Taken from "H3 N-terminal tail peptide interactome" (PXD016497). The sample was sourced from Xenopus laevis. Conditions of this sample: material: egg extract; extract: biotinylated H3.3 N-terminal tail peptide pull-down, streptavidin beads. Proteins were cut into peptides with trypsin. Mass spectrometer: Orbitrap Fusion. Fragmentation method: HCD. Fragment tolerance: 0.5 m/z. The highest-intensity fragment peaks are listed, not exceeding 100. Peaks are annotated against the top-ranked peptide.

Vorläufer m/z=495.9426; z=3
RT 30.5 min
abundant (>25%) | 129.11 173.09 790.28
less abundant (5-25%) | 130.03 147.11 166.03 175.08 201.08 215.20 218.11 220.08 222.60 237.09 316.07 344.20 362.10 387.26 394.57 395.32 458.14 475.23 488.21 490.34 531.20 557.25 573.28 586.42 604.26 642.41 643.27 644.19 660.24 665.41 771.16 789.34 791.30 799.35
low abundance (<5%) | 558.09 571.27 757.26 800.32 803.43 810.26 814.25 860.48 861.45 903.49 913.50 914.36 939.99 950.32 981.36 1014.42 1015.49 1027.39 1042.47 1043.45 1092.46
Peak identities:
| m/z | ion |
|---|---|
| 166.03 | y2^2+ |
| 175.08 | y1 |
| 222.60 | b4^2+ |
| 490.34 | precursor-H2O^3+ |
| 573.28 | y4 or b5 |
| 1042.47 | y8 |
Peptide candidates:
1. KLDSEINLQNRR | possible, 60%
2. RLMGAGQKHLVM(ox)K isolated at M+1 | unlikely, 10%
Different peptides fit this precursor.